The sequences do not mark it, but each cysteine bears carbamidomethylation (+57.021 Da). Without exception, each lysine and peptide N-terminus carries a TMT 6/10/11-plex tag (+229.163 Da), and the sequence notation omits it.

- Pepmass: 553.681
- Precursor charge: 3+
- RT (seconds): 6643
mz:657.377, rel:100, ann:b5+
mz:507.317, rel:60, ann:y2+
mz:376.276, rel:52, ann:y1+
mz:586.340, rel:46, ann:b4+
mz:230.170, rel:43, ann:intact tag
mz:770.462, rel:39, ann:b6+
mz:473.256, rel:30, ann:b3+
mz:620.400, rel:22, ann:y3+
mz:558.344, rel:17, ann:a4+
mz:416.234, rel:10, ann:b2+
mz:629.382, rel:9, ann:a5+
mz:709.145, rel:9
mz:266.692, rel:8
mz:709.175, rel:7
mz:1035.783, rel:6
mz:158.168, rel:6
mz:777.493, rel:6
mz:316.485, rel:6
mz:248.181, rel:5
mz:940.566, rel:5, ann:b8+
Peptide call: ADGLAILGVLMK (0.99)
PTMs: only the fixed ones
Chemical formula: C70[13C]8H137N15[15N]2O19S
Share of listed intensity explained: 89%
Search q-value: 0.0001
Order taken from the database: A1-D2, L7-G8

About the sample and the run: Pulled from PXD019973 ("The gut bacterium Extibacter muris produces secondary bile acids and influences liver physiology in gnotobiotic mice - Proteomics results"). Material from Mus musculus was analysed. Sample conditions: material: liver. The peptides come from proteins digested with trypsin. Acquisition instrument: Q Exactive HF.